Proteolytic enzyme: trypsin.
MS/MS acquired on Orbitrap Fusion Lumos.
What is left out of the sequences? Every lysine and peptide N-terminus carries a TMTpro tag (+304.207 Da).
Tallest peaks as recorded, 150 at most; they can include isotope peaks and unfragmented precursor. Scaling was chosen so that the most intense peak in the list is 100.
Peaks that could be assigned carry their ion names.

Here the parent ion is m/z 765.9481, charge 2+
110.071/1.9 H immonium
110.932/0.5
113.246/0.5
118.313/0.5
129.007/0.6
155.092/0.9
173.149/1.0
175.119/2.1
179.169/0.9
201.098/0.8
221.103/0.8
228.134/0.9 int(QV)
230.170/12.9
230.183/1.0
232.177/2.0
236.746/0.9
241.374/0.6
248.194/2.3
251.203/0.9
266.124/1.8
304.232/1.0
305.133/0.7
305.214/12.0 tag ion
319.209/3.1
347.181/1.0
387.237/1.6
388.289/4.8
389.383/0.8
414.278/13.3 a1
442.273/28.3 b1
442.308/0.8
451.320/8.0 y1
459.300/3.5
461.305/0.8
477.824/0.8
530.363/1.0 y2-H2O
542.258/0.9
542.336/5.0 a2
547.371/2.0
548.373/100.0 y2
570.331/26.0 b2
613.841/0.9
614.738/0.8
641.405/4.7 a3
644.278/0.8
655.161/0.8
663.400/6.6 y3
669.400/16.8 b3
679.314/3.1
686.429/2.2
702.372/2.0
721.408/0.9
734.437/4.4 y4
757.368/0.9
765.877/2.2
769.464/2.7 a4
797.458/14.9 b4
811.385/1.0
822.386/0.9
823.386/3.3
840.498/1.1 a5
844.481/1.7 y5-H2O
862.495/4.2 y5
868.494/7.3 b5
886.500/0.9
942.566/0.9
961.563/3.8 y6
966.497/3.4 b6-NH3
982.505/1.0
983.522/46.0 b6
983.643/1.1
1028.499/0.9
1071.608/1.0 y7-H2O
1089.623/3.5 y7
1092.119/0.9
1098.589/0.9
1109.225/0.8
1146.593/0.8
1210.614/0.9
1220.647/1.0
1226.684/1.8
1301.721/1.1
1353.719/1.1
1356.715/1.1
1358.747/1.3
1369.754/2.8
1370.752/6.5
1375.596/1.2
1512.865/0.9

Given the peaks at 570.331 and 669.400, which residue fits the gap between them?
Observed 99.069, residue mass 99.068, matched to valine (V).

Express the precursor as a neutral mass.
It comes to 1529.882 Da, via (m/z − 1.00728) × 2.

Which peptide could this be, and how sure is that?
HQVQADPK
Confidence: confident

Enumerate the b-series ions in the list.
b1, b2, b3, b4, b5 and b6.

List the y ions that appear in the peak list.
y1, y2, y3, y4, y5, y6 and y7.

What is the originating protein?
RUS family member 1 (Rusf1, Q91W34), residues 404 to 411.

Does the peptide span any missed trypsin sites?
None present.